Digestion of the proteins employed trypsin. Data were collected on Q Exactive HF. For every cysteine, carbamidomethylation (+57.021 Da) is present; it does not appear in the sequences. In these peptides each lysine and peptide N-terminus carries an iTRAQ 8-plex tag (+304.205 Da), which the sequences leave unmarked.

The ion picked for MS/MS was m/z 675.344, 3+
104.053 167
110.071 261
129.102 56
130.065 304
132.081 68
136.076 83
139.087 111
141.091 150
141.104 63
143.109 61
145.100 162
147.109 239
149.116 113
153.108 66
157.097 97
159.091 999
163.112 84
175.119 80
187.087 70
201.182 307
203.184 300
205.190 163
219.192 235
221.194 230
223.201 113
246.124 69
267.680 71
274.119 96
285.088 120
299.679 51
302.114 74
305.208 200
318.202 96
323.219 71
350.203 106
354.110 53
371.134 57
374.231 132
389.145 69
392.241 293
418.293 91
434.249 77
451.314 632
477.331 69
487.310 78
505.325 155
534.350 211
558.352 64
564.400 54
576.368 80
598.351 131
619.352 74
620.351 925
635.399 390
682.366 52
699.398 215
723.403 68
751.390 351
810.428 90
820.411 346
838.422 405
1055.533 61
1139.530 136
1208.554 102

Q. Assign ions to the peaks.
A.
ion	m/z
y1	451.314
y2	598.351
y2 2+	299.679
y3	699.398
y3 2+	350.203
b1	392.241
b2	505.325
b3	620.351
b4	751.390
b5	838.422
b7	1139.530
y2-CH4SO	534.350
y2-CH4SO 2+	267.680
y3-CH4SO	635.399
y3-NH3	682.366
y3-CH4SO 2+	318.202
y5-H2O 2+	434.249
b2-H2O	487.310
b5-H2O	820.411
b8-H2O	1208.554
a2	477.331
a5	810.428
internal-SW-CO	246.124
internal-SW	274.119
internal-WD	302.114
internal-SWD-H2O	371.134
internal-SWD	389.145
immonium M	104.053
immonium W	159.091
tag ion	305.208

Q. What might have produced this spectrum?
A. SIDMSWDSVTM[Oxidation]K
Probability correct: 99%

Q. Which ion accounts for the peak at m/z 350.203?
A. m/z 350.203 = y3 2+; the last 3 residues (TMK), charge 2+.

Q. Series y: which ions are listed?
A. y1, y2 and y3.